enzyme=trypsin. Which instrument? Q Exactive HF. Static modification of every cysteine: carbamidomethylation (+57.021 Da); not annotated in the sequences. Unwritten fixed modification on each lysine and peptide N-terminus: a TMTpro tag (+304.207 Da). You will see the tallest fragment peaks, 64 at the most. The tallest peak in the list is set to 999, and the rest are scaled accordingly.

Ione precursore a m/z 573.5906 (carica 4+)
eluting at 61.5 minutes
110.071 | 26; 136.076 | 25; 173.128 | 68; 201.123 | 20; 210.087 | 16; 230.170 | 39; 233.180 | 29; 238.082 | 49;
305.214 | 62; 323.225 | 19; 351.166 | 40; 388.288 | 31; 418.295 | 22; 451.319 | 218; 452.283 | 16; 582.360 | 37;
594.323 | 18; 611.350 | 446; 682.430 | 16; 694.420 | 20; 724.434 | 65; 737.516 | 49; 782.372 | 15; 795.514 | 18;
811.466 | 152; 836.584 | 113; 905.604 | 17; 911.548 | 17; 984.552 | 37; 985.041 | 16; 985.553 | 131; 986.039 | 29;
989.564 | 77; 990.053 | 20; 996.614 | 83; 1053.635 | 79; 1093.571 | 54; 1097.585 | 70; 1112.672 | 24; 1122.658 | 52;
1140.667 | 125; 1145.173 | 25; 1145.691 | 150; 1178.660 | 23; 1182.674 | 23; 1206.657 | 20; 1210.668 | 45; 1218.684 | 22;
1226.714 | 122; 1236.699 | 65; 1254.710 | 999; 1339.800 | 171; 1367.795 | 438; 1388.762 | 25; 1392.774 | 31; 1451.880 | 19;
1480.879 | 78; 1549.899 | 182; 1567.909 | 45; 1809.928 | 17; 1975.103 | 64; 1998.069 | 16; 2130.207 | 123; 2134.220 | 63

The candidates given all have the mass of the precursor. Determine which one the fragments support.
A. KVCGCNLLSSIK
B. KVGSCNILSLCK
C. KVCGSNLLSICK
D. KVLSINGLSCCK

C, that is, KVCGSNLLSICK. A count of matched b and y ions gives 5 for A, 11 for B, 13 for C and 4 for D.

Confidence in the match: confident, 99%
Fragment assignments: 451.319 is y1; 611.350 is y2; 724.434 is y3; 811.466 is y4; 737.516 is b1; 836.584 is b2; 996.614 is b3; 1053.635 is b4; 1140.667 is b5; 1254.710 is b6; 1367.795 is b7; 1480.879 is b8; 1567.909 is b9; 594.323 is y2-17; 1122.658 is b5-18; 1236.699 is b6-18; 1549.899 is b9-18; 1112.672 is a5; 1226.714 is a6; 1339.800 is a7; 173.128 is int LS-28; 201.123 is int LS; 305.214 is whole tag